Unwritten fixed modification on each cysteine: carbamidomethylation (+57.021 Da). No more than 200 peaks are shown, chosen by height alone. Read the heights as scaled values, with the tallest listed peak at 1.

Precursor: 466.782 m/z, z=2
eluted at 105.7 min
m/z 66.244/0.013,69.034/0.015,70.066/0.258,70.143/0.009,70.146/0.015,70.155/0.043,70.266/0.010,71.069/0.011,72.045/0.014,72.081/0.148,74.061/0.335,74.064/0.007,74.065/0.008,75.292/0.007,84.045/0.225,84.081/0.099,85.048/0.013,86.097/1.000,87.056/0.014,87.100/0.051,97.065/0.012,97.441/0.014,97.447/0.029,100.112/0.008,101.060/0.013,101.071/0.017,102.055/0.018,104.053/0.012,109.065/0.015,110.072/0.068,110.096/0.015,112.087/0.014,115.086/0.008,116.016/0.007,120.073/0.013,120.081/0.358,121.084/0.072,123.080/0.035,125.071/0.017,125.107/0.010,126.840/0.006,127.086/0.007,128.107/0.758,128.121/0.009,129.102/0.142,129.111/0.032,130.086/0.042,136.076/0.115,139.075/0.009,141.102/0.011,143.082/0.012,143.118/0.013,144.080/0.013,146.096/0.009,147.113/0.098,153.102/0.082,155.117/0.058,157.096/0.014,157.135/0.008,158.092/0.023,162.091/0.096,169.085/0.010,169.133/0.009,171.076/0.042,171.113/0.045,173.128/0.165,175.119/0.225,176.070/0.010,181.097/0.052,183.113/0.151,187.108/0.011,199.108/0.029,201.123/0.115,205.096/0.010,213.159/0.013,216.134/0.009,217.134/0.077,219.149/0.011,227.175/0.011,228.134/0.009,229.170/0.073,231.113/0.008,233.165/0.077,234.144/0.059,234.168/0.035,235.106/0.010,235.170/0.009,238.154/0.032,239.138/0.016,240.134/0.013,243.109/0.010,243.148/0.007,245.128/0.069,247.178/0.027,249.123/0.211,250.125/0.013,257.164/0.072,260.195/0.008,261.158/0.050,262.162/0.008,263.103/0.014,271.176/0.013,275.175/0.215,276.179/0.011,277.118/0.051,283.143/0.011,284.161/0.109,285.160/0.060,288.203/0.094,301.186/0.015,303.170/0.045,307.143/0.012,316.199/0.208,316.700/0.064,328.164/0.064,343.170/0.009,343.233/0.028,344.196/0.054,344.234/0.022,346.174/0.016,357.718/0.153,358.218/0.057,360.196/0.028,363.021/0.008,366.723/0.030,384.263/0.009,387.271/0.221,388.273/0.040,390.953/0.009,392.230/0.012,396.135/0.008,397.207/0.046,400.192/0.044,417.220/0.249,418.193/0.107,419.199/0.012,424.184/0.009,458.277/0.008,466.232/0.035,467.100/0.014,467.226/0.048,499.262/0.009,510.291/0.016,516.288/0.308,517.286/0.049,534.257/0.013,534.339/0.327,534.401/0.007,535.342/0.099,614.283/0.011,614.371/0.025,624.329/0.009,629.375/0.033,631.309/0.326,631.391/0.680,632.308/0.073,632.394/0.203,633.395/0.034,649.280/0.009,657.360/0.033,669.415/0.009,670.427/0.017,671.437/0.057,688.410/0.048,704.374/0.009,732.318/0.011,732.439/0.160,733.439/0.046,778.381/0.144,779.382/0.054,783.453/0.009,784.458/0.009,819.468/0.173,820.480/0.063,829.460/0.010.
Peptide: LSTPFVIR, near certain
PTMs: none; Molecular formula: C44H73N11O11; Explained intensity: 52%; Bond coverage: 7 of 7; Protein's organism: Mus musculus; Measured neutral mass: 931.549 Da; Stretches of unproven order: none
Peak assignments: 175.119 = y1 +R | 288.203 = y2 +I | 387.271 = y3 +V | 534.339 = y4 +F | 631.391 = y5 +P | 316.199 = y5^2 | 732.439 = y6 +T | 366.723 = y6^2 | 819.468 = y7 +S | 201.123 = b2 +LS | 158.092 = y1-NH3 | 271.176 = y2-NH3 | 614.371 = y5-NH3 | 357.718 = y6-H2O^2 | 183.113 = b2-H2O | 284.161 = b3-H2O | 173.128 = a2 | 171.113 = internal-TP-CO | 181.097 = internal-TP-H2O | 199.108 = internal-TP | 213.159 = internal-VI | 217.134 = internal-PF-CO | 245.128 = internal-PF | 328.164 = internal-TPF-H2O | 344.196 = internal-PFV | 346.174 = internal-TPF | 70.066 = imm(P) | 72.081 = imm(V) | 74.061 = imm(T) | 86.097 = imm(L/I) | 112.087 = imm(R-NH3) | 120.081 = imm(F) | 87.100 = imm(L/I) 13C | 121.084 = imm(F) 13C | 316.700 = y5^2 13C | 358.218 = y6-H2O^2 13C | 388.273 = y3 13C | 535.342 = y4 13C | 632.394 = y5 13C | 633.395 = y5 13C2 | 733.439 = y6 13C

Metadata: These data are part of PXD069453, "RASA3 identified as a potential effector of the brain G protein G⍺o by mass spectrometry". The sample originates from Mus musculus. Sample conditions: material: whole brain lysate immunoprecipitate; treatment: anti-Gαo IP, GDP; dose: 100 µM nucleotide; extract: gel plug in-gel tryptic digest. The peptides result from digestion with trypsin. Data were collected with HCD fragmentation on Q Exactive Plus.